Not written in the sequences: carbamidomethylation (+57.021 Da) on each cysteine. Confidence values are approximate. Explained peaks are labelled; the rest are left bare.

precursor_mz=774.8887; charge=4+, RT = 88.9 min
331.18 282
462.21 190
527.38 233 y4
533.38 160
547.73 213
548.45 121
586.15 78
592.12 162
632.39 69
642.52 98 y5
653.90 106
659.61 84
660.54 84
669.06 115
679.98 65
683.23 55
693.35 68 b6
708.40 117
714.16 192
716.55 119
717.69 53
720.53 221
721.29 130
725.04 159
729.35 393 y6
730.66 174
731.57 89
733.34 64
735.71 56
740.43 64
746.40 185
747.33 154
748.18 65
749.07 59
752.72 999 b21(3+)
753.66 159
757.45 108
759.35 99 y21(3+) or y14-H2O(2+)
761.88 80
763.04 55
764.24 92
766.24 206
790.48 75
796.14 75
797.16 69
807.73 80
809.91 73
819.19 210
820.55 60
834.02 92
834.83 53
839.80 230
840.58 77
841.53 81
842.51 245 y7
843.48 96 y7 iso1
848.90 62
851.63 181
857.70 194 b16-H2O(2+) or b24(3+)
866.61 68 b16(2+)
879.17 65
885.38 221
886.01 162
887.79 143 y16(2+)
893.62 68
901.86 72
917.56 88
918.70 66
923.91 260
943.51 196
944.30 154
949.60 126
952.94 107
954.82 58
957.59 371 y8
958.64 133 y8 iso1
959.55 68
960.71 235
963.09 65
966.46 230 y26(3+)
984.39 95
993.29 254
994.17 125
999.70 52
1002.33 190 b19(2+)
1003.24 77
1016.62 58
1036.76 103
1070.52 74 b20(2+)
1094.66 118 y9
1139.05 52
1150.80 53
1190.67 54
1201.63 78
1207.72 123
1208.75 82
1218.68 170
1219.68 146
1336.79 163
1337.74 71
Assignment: SLQDK(+8)LENSNGEHTAVATVHDISDTIQR(+10)
Conf.: 0.99
Competing matches: none
Mods: a heavy SILAC label on K5 and a heavy SILAC label on R28; Calculated monoisotopic mass: 3095.5239 Da; Precursor error: +0.6 ppm; Explained intensity: 28%; Cleavages seen: 10 of 27; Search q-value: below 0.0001; Protein: ATP-dependent Clp protease ATP-binding subunit ClpL (clpL, Q99R88); Location: 367-394; Protein's organism: Staphylococcus aureus; Measured neutral mass: 3095.526 Da; Order taken from the database: S1-L2, Q3-L6, E7-E12, H13-V16, A17-V19, T25-R28

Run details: Taxonomy: Staphylococcus aureus subsp. aureus str. Newman. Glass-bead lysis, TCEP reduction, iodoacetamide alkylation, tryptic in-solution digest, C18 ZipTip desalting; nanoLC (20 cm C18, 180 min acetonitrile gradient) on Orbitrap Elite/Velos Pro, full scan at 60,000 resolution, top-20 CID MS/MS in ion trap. Peptides were produced with trypsin as the protease. Peptides were fragmented with CID. Fragment m/z values are accurate only to about 0.5.